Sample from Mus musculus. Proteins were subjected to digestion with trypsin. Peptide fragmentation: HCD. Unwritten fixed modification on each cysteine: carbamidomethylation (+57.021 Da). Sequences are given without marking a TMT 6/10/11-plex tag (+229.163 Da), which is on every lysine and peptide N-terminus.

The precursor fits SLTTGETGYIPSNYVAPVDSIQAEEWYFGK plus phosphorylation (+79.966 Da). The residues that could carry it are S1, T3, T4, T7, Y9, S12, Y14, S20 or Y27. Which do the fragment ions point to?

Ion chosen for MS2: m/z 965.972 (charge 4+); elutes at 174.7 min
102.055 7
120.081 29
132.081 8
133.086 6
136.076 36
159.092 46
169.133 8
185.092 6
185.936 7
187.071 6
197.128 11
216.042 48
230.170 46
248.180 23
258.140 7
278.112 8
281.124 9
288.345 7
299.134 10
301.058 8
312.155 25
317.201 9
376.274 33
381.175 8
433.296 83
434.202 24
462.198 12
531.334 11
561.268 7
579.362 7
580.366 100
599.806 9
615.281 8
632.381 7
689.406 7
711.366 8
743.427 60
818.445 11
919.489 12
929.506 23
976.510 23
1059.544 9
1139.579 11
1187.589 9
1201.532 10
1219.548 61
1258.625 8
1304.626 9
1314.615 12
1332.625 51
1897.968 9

Agreement with b7 at 919.489 and b8 at 976.510 is found for Y9 but not for T7. Ion evidence (b9 at 1219.548 and b10 at 1332.625) fits Y9, not S12. The ions b6 at 818.445, b7 at 919.489 and b8 at 976.510 fit Y9 and not T4. Y9 is the site: SLTTGETGY(ph)IPSNYVAPVDSIQAEEWYFGK.

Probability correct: 98%
Fragment assignments:
- 376.27: y1 +K
- 433.30: y2 +G
- 580.37: y3 +F
- 743.43: y4 +Y
- 929.51: y5 +W
- 1187.59: y7 +EE
- 1258.63: y8 +A
- 1897.97: y14
- 317.20: b1 +S
- 531.33: b3 +LT
- 632.38: b4 +T
- 689.41: b5 +G
- 818.45: b6 +E
- 919.49: b7 +T
- 976.51: b8 +G
- 1219.55: b9 +Y(ph)
- 1332.63: b10 +I
- 1201.53: b9-H2O
- 1314.62: b10-H2O
- 1304.63: a10
- 169.13: PV-CO internal
- 185.09: PS internal
- 187.07: GE internal
- 197.13: PV internal
- 278.11: NY internal
- 281.12: PSN-H2O internal
- 299.13: PSN internal
- 301.06: GY(ph) internal
- 312.16: PVD internal
- 462.20: PSNY internal
- 561.27: PSNYV internal
- 102.06: immonium E
- 120.08: immonium F
- 136.08: immonium Y
- 159.09: immonium W
- 216.04: immonium Y(ph)
- 230.17: tag ion